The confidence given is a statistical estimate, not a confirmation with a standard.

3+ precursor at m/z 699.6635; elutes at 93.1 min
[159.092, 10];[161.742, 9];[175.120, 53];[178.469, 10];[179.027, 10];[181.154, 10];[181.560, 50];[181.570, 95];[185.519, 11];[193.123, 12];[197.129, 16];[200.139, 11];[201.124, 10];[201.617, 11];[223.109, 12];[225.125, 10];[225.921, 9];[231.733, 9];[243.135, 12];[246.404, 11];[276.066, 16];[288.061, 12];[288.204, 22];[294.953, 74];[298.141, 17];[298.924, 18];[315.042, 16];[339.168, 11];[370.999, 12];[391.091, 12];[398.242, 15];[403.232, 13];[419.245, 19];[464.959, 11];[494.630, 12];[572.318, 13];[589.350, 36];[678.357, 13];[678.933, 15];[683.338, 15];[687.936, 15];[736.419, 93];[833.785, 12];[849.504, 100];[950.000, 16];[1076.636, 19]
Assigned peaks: 175.120: y1, 288.204: y2, 419.245: y3, 589.350: y4, 736.419: y5, 849.504: y6, 1076.636: y8, 276.066: b2, 391.091: b3, 398.242: internal K(ac)NL
Putative peptide: DC(cam)DSEEDK(ac)NLLFK(ac)MLR (prob. 90%)
PTMs: carbamidomethylation on C2, acetylation on K8 and acetylation on K13
Theoretical neutral mass: 2095.9554 Da
Share of listed intensity explained: 38%
Cleavages seen: 9 of 15
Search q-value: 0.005
From protein: Spindle pole body component SPC97 (SPC97, P38863)
Stretches of unproven order: D1-C2, S4-K8, N9-L10

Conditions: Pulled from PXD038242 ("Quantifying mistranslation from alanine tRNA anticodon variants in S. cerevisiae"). Biological source: Saccharomyces cerevisiae. Recorded for this sample: material: cells; medium: medium lacking leucine and uracil. Protease used: trypsin. Recorded with HCD fragmentation (instrument: Orbitrap Eclipse).